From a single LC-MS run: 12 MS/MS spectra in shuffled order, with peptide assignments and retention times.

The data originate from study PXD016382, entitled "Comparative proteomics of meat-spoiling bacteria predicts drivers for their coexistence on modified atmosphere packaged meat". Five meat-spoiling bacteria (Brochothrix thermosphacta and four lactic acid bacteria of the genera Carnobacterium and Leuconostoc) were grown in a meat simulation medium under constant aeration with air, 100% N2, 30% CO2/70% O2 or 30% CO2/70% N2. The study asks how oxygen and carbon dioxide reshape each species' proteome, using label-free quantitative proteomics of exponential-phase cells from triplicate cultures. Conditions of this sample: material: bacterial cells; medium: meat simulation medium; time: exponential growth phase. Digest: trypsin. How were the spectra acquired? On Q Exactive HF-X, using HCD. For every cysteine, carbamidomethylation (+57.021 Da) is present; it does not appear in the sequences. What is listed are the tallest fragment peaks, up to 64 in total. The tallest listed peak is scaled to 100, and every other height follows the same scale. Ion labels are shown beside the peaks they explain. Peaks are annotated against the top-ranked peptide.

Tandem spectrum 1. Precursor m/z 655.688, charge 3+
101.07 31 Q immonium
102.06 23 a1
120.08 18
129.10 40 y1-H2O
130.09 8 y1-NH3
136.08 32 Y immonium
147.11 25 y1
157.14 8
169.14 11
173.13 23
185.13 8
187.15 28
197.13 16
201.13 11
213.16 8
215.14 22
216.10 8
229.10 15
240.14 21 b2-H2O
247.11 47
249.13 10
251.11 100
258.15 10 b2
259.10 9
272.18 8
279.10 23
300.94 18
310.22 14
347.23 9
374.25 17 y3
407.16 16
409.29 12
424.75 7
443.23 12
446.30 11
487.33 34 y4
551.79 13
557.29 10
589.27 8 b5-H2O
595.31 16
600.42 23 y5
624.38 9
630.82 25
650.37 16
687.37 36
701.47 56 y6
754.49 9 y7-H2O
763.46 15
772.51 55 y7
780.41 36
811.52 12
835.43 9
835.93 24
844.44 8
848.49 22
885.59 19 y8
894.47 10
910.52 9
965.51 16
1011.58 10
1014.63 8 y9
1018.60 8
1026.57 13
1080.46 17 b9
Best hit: EKEGYSQEELATILNLK
Match probability: 99%
Runners-up: none
Probably co-isolated: DYQWLASHADAFDVTVK (3+), giving b2 279.10, y3 347.23, b3 407.16, y4 446.30, y8 894.47, y9 965.51
Retention time: 55.4 min

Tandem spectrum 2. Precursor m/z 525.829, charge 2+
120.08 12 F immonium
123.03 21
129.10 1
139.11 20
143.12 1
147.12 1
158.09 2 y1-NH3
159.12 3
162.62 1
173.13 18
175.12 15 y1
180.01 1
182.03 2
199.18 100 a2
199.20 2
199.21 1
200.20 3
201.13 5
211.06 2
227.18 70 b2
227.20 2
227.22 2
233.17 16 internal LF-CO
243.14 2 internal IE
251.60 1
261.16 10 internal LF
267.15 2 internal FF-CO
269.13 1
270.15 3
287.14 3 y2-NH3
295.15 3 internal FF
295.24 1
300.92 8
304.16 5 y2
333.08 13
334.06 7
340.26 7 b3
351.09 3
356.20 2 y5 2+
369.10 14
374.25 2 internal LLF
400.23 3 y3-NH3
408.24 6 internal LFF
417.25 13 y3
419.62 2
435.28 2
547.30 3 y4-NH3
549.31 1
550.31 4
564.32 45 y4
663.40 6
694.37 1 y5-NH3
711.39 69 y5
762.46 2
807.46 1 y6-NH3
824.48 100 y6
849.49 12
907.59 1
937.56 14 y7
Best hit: LLLFFIER
Match probability: 99%
Runners-up: none
Probably co-isolated: SLSVLDFLR (2+), giving b2 201.13, y3 435.28, y4 550.31, y5 663.40, y6 762.46, y7 849.49
Retention time: 63.7 min

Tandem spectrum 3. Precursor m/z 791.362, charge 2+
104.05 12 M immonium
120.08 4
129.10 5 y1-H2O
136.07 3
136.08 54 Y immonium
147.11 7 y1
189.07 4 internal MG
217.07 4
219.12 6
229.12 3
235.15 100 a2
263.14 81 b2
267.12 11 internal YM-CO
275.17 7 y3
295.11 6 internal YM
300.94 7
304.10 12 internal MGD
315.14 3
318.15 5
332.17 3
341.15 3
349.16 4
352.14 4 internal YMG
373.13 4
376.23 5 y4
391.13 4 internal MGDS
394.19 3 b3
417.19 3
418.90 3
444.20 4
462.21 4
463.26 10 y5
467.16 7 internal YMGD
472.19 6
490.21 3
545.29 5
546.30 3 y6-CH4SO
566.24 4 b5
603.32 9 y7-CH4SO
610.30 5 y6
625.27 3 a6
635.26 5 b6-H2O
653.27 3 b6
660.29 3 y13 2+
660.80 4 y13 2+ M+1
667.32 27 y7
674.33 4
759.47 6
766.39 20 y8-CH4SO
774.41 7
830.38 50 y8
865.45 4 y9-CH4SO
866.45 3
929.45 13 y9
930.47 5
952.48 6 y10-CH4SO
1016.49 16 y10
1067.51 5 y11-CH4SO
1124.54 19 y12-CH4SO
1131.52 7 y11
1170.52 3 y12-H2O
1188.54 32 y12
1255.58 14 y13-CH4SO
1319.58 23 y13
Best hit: VYMGDSVYGM(ox)STGAK
Match probability: 99%
Runners-up: none
Retention time: 38.1 min

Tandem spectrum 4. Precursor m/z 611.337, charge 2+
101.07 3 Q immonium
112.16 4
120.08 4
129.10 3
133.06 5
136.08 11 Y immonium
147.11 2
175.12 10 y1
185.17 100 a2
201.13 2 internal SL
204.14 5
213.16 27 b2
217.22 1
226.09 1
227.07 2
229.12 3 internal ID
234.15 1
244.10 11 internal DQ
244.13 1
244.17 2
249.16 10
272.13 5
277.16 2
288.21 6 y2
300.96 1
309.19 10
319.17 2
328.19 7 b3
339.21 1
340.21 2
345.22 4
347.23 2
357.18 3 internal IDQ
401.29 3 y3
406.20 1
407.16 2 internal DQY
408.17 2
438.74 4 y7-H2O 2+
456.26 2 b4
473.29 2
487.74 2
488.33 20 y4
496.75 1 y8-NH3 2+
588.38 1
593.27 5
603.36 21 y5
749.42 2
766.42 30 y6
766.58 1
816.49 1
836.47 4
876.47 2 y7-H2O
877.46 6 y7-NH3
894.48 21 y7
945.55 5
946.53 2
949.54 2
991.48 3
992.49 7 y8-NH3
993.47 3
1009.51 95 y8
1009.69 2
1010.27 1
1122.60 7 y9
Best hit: VIDQYDSLLR
Match probability: 99%
Runners-up: none
Retention time: 48.2 min

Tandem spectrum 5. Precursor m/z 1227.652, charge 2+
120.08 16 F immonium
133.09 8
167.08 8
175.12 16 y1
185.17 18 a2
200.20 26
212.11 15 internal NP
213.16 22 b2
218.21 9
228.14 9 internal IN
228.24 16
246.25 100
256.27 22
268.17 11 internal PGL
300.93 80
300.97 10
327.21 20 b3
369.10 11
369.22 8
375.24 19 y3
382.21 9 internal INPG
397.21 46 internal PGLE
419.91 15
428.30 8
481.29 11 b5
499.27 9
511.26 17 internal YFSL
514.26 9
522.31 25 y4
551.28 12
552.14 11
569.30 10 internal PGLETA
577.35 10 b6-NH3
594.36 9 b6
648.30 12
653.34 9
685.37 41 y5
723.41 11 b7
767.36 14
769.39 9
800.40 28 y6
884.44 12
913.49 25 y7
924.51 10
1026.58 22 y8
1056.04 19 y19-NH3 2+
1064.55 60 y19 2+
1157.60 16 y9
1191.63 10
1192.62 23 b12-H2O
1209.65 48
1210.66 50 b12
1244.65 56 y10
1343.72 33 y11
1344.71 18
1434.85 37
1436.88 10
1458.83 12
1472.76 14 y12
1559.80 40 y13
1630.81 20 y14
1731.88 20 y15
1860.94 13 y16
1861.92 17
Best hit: VINPGLETASEVSMLLDYFSLR
Match probability: 99%
Runners-up: none
Retention time: 69.3 min

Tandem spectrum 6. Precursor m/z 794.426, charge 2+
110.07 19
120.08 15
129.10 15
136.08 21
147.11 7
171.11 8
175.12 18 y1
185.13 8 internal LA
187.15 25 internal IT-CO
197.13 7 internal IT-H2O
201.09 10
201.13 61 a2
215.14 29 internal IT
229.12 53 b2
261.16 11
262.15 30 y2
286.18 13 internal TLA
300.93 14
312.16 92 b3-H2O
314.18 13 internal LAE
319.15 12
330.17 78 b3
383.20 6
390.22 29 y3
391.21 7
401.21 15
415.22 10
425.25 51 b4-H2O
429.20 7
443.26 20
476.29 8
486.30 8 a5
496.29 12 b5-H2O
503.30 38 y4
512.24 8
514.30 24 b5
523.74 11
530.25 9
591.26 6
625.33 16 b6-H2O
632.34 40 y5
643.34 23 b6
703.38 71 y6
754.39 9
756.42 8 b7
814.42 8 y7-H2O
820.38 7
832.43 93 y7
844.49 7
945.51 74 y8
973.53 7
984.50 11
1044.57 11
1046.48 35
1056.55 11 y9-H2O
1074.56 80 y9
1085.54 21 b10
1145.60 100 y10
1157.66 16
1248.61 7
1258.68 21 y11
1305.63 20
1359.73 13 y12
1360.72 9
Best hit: DITLAELEAELQSR
Match probability: 99%
Runners-up: none
Probably co-isolated: GLIGYTTEFMSLTR (2+), giving b2 171.11, y4 476.29, y8 984.50, y10 1248.61, y11 1305.63
Retention time: 61.2 min

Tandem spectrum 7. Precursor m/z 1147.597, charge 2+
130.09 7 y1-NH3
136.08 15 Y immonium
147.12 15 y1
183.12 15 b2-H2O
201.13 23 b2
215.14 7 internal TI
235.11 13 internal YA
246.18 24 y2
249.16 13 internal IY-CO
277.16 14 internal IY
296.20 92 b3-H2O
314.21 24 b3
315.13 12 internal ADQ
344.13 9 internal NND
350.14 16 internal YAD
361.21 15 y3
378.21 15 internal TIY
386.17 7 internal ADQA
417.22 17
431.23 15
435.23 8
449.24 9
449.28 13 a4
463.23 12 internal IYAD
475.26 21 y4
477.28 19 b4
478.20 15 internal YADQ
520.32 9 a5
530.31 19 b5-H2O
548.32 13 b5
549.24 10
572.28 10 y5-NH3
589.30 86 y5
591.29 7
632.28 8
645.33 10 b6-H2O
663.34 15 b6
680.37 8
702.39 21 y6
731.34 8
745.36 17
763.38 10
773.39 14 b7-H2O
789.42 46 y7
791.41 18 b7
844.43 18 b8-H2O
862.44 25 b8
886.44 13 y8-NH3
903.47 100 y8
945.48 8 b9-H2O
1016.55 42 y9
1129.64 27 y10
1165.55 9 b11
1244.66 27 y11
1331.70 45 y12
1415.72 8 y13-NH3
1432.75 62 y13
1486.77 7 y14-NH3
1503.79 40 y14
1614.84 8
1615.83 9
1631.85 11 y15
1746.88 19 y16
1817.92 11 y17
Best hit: VTIYADQATSDLINSINNDVK
Match probability: 99%
Runners-up: none
Retention time: 58.8 min

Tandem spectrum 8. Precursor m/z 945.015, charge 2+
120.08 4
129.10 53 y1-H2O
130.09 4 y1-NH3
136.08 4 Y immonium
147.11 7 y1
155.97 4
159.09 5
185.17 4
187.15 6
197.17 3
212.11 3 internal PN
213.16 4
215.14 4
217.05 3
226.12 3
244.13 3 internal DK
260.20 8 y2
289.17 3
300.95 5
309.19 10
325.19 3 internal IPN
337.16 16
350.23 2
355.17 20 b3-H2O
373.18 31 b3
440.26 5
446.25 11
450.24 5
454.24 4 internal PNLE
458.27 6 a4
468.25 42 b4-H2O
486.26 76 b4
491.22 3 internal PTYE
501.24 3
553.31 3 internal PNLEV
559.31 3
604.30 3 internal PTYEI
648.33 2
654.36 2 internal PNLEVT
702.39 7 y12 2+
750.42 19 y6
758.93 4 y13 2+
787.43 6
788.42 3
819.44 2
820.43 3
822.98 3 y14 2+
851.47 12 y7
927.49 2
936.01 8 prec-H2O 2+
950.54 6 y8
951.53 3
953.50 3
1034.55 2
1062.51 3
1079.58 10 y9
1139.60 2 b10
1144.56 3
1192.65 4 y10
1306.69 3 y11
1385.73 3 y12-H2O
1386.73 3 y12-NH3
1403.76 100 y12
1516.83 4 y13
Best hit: EDKIPNLEVTPTYEIK
Match probability: 99%
Runners-up: none
Retention time: 49.3 min

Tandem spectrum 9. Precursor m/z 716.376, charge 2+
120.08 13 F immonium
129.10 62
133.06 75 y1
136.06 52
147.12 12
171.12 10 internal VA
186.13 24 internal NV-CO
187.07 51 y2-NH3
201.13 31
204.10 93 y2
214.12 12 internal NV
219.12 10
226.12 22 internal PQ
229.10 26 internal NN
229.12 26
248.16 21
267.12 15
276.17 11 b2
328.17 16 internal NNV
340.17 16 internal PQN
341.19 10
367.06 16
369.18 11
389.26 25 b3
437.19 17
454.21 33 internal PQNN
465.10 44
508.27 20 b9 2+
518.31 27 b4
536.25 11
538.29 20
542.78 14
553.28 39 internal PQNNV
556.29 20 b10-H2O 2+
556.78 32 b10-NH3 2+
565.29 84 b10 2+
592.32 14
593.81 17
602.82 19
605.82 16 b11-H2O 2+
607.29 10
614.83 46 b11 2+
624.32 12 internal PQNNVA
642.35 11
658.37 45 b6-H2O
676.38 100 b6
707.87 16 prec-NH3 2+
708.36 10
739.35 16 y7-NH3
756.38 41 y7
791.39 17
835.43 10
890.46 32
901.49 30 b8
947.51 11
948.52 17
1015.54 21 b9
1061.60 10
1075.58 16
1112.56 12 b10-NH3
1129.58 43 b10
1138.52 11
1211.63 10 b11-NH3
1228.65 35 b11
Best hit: KFLEGTPQNNVAN
Match probability: 99%
Runners-up: none
Probably co-isolated: DLEGKVDAEEVTK (2+), giving y1 147.12, b2 229.12, y2 248.16, b6 642.35, y7 791.39, y8 890.46, y10 1075.58
Retention time: 36.5 min

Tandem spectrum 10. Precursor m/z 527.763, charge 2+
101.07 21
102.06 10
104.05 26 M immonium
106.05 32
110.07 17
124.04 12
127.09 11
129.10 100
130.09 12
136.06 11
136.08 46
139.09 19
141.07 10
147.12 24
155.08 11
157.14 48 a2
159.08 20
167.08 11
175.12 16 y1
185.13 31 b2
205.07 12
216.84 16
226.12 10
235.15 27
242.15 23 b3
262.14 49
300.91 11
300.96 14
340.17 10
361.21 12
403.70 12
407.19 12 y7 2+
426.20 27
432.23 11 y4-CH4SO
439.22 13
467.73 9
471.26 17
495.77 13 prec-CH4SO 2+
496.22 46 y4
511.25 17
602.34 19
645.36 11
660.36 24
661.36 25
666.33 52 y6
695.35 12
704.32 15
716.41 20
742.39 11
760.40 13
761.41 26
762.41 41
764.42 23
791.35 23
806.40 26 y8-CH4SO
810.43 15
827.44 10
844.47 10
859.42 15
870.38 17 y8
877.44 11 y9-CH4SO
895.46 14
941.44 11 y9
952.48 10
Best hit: LAGM(ox)GISM(ox)SR
Match probability: 99%
Runners-up: none
Retention time: 27.3 min

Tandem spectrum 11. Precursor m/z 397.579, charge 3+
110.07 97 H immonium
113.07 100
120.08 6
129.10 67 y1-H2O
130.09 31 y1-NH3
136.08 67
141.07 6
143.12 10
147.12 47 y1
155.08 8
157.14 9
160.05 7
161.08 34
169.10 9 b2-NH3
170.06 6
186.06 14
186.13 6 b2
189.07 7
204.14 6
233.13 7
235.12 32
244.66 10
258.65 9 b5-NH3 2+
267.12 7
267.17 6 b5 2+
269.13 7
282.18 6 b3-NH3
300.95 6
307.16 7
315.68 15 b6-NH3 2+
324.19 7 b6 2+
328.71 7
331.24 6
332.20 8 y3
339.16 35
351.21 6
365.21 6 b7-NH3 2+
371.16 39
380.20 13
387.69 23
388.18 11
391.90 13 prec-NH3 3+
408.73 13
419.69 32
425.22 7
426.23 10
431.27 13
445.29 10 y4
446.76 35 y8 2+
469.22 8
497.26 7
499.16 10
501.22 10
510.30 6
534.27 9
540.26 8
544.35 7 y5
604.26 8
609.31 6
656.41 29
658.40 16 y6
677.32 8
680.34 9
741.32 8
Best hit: KGIPHNVLNAK
Match probability: 99%
Runners-up: none
Retention time: 29.6 min

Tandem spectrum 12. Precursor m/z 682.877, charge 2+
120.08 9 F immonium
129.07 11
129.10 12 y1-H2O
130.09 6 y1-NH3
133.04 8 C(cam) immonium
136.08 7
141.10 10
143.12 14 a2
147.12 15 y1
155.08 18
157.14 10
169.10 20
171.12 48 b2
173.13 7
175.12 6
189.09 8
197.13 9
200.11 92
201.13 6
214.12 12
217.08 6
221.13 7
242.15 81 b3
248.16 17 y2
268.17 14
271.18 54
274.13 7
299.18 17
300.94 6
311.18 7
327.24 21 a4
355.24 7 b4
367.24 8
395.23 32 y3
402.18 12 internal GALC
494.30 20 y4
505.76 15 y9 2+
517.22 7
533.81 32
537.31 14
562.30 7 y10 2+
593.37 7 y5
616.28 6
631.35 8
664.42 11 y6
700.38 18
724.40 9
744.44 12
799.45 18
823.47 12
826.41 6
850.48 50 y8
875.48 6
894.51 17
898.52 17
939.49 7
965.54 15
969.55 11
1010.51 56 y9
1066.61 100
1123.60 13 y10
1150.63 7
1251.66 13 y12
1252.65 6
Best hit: IGALCGEAVVFTK
Match probability: 99%
Runners-up: none
Probably co-isolated: DTGGAAAVESLTFK (2+), giving b2 217.08, y6 724.40, y7 823.47, y8 894.51, y9 965.54, y12 1150.63
Retention time: 50.3 min